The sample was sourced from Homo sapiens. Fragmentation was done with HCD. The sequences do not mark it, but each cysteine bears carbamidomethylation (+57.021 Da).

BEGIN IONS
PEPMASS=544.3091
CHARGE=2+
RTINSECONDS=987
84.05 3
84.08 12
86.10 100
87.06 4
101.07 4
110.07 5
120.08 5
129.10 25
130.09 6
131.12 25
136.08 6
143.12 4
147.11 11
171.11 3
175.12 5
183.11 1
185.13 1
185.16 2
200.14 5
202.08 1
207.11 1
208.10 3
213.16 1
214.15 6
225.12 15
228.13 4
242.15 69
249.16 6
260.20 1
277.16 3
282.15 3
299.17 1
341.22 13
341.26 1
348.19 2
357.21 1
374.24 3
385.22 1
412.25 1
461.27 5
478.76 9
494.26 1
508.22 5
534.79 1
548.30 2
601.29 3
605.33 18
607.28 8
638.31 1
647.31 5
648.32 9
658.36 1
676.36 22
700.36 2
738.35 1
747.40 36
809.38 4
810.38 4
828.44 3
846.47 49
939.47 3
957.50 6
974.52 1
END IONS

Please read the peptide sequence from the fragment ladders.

The precursor ion (m/z 544.3091, charge 2+) has a neutral mass of 1086.604 Da.

For the y series, read from the C-terminus and start from water plus a proton (19.018):
y1 147.11: +128.09 = K
y2 260.20: +113.09 = L/I
y3 374.24: +114.04 = N
y4 461.27: +87.03 = S
y5 548.30: +87.03 = S
y6 605.33: +57.03 = G
y7 676.36: +71.03 = A
y8 747.40: +71.04 = A
y9 846.47: +99.07 = V
y10 974.52: +128.05 = Q
Interval from the last y ion to the full peptide (MH+): 113.09 = L/I

The b series is read from the N-terminus and starts from a proton (1.007):
b2 242.15: +241.14 = possibly L/I + Q
b3 341.22: +99.07 = V
b4 412.25: +71.03 = A

For the matched peptide, IQVAAGSSNLK, the calculated mass is 1086.603 Da. Caveat: nothing in these steps tells L from I.

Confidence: 99%
What each peak is: L/I immonium = 86.10, b2 = 242.15, y9 = 846.47, y8 = 747.40, y1-H2O = 129.10, y7 = 676.36, y6 = 605.33, b2-NH3 = 225.12, b3 = 341.22, K-NH3 immonium = 84.08, y1 = 147.11, y10-H2O++ = 478.76, y1-NH3 = 130.09, a2 = 214.15, y10-NH3 = 957.50, internal QV-CO = 200.14, y4 = 461.27, internal QV = 228.13, internal VA-CO = 143.12, Q immonium = 101.07, N immonium = 87.06, y3 = 374.24, Q-NH3 immonium = 84.05, internal VA = 171.11, y5 = 548.30, y2 = 260.20, internal SN = 202.08, b4 = 412.25, internal QVA = 299.17, y10 = 974.52, y3-NH3 = 357.21